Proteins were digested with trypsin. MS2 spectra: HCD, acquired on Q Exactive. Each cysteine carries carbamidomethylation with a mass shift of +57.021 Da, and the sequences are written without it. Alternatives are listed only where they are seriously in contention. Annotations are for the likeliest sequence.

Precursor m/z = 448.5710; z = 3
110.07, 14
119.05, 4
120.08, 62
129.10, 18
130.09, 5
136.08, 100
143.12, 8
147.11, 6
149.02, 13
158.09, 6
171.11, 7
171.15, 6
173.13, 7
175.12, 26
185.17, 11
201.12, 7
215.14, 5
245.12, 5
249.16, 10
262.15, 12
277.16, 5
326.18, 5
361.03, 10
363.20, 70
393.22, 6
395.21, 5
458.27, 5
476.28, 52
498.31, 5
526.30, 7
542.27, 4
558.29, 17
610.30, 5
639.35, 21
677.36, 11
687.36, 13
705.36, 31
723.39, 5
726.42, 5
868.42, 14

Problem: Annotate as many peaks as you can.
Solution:
  175.12 y1
  262.15 y2
  363.20 y3
  476.28 y4
  639.35 y5
  558.29 b6
  705.36 b7
  868.42 b8
  158.09 y1-NH3
  245.12 y2-NH3
  458.27 y4-H2O
  677.36 a7
  215.14 int IT
  249.16 int YI-CO
  277.16 int YI
  120.08 immonium F
  136.08 immonium Y

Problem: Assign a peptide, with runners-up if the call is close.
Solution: KLDSGGFYITSR - 0.99

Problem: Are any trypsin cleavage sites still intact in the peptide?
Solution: 1: after K1.

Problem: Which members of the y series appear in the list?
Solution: y1, y2, y3, y4 and y5.

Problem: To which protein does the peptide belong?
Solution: Proto-oncogene tyrosine-protein kinase Src (SRC, P12931, Homo sapiens), residues 209 to 220; number of other genes with the same peptide: 1.